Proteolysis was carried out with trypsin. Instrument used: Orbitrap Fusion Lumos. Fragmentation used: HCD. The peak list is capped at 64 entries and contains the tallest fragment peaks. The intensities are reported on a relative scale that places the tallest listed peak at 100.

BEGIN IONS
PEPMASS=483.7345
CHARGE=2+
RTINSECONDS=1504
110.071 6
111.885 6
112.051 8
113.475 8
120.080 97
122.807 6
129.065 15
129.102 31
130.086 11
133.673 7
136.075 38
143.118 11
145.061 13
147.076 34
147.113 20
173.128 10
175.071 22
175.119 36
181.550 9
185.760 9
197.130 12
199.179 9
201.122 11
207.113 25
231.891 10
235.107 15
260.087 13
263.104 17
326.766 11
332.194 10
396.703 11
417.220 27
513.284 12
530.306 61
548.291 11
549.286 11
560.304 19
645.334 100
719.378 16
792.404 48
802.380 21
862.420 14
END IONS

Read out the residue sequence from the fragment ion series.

At charge 2+, a precursor m/z of 483.7345 gives a neutral mass of 965.454 Da.

y series, read from the C-terminus, starting from water plus a proton (19.018):
y1 175.119: +156.101 = R
y3 417.220: +242.101 = a gap consistent with N + Q
y4 530.306: +113.086 = L/I
y5 645.334: +115.028 = D
y6 792.404: +147.070 = F
Intact peptide (MH+) less the final y ion: 174.06 = a gap consistent with S + S

That gives [gap 174.06]FDL[gap 242.101]R; these steps do not settle the rest. L is written for L/I.

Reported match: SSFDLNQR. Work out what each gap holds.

174.06 Da is SS, whose residues add up to 174.064.
242.101 Da is NQ, whose residues add up to 242.102.
The whole peptide comes to 965.457 Da, against 965.454 measured.

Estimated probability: 99%
Peak identities: 120.080 (Imm-F) | 147.076 (a2+) | 175.071 (b2+) | 175.119 (y1+) | 207.113 (int SF-CO) | 235.107 (int SF) | 263.104 (int FD) | 396.703 (y6++) | 417.220 (y3+) | 513.284 (y4-NH3+) | 530.306 (y4+) | 645.334 (y5+) | 792.404 (y6+)